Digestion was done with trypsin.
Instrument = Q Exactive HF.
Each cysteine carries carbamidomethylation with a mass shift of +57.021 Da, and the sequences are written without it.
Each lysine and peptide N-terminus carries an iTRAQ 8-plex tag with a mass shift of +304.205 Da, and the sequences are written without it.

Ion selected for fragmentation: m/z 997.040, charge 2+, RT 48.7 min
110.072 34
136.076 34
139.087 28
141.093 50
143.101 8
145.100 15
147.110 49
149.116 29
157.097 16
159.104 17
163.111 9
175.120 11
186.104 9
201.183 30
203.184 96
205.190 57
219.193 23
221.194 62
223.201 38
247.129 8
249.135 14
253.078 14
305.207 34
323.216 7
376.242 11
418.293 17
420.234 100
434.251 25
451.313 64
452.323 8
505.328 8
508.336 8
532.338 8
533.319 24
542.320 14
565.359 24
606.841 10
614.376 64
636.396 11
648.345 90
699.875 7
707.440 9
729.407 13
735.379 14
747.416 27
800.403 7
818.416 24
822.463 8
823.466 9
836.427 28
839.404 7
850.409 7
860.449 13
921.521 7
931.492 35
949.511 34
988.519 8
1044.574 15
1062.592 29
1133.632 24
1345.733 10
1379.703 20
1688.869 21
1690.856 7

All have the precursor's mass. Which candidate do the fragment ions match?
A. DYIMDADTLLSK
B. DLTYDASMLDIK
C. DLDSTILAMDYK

Which one? C, DLDSTILAMDYK.

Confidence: 99%
Matched peaks:
136.076	immonium Y
420.234	b1
451.313	y1
505.328	a2
533.319	b2
614.376	y2
648.345	b3
729.407	y3
735.379	b4
818.416	b5-18
836.427	b5
860.449	y4
921.521	a6
931.492	y5
949.511	b6
988.519	parent-17(2+)
1044.574	y6
1062.592	b7
1133.632	b8
1345.733	y9
1379.703	b10